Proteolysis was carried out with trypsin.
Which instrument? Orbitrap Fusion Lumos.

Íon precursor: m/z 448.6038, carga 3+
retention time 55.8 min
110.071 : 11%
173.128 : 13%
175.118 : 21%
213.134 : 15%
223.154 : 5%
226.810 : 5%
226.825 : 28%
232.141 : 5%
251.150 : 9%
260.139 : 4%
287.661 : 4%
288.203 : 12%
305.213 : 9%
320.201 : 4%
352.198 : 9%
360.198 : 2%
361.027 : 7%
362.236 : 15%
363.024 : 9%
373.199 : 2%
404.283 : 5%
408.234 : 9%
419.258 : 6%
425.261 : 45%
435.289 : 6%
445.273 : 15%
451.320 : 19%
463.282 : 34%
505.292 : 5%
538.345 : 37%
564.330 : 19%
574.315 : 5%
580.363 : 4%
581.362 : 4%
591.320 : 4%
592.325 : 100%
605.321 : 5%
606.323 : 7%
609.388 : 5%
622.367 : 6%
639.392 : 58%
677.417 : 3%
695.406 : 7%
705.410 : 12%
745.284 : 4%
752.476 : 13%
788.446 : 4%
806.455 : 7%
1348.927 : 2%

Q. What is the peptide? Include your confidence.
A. [+304.2071]-GTEITLHLR [99%]

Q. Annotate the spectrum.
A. 175.118: y1 | 288.203: y2 | 425.261: y3 | 213.134: y3(2+) | 538.345: y4 | 639.392: y5 | 320.201: y5(2+) | 752.476: y6 | 362.236: b1 | 463.282: b2 | 592.325: b3 | 705.410: b4 | 806.455: b5 | 408.234: y3-NH3 | 622.367: y5-NH3 | 445.273: b2-H2O | 574.315: b3-H2O | 788.446: b5-H2O | 435.289: a2 | 564.330: a3 | 677.417: a4 | 223.154: internal LH-CO | 251.150: internal LH | 352.198: internal TLH | 110.071: imm H | 305.213: whole tag

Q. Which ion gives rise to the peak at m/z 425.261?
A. What appears at m/z 425.261 is y3, namely the last 3 residues (HLR), charge 1+.